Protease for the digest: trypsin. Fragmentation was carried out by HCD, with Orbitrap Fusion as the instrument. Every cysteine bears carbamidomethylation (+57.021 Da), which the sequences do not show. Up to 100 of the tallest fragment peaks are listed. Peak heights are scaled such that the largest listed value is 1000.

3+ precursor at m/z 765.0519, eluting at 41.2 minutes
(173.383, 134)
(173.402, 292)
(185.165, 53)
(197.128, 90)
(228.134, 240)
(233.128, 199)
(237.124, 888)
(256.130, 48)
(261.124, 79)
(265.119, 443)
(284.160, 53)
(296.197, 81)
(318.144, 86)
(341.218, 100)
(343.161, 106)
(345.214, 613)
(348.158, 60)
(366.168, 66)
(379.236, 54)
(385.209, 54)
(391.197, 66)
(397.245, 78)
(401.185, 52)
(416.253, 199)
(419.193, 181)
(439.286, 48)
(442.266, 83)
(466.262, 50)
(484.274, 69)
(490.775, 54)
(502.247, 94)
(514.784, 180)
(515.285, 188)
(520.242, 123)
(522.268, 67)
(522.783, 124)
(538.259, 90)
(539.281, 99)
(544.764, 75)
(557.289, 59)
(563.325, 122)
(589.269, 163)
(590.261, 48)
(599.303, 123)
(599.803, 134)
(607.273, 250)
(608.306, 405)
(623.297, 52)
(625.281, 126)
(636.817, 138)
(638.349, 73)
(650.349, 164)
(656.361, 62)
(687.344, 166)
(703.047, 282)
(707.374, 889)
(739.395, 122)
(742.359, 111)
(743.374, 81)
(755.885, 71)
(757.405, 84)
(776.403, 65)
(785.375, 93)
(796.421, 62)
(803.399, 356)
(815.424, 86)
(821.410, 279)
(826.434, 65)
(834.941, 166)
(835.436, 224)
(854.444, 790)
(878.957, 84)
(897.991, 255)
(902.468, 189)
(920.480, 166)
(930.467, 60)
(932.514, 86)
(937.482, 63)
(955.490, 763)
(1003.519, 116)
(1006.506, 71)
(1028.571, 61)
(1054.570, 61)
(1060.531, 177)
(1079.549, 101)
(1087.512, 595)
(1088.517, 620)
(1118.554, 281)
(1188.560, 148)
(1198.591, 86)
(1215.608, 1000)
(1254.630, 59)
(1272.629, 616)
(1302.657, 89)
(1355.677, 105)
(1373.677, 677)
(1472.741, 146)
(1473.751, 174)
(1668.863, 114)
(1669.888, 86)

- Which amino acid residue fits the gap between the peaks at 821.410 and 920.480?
  Observed difference: 99.070. Matching residue: valine (V). Residue mass: 99.068.

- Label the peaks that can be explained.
  345.21 y3 +PTK, 416.25 y4 +A, 563.33 y5 +F, 650.35 y6 +S, 707.37 y7 +G, 854.44 y8 +F, 955.49 y9 +T, 1118.55 y10 +Y, 1215.61 y11 +P, 608.31 y11²⁺, 1272.63 y12 +G, 636.82 y12²⁺, 1373.68 y13 +T, 687.34 y13²⁺, 1472.74 y14 +V, 1668.86 y16 +PV, 834.94 y16²⁺, 265.12 b2 +TY, 366.17 b3 +T, 538.26 b5 +AT, 625.28 b6 +S, 821.41 b8 +PV, 920.48 b9 +V, 937.48 y9-H2O, 1198.59 y11-NH3, 599.30 y11-H2O²⁺, 1254.63 y12-H2O, 1355.68 y13-H2O, 826.43 y16-NH3²⁺, 1006.51 y20-NH3²⁺, 348.16 b3-H2O, 419.19 b4-H2O, 520.24 b5-H2O, 607.27 b6-H2O, 803.40 b8-H2O, 902.47 b9-H2O, 1003.52 b10-H2O, 1060.53 b11-H2O, 237.12 a2, 197.13 int. PV, 233.13 int. PY-CO, 256.13 int. TGP, 261.12 int. PY, 284.16 int. SPV, 296.20 int. PVV, 318.14 int. GPY, 385.21 int. TSPV, 397.25 int. PVVT, 599.80 y11-H2O²⁺ isotope, 835.44 y16²⁺ isotope, 1473.75 y14 isotope

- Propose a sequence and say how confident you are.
  TYTATSPVVTGPYTFGSFAPTK
How sure: 0.99
Alternative assignments: -

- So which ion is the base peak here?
  What appears at m/z 1215.608 is y11, namely the last 11 residues (PYTFGSFAPTK), charge 1+.

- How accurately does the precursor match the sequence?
  Calculation gives m/z 765.0511, hence an error of +1.1 ppm.

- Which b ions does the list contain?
  b2, b3, b5, b6, b8 and b9.

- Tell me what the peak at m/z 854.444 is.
  The peak at m/z 854.444 is assigned to y8, which represents the last 8 residues (FGSFAPTK), charge 1+.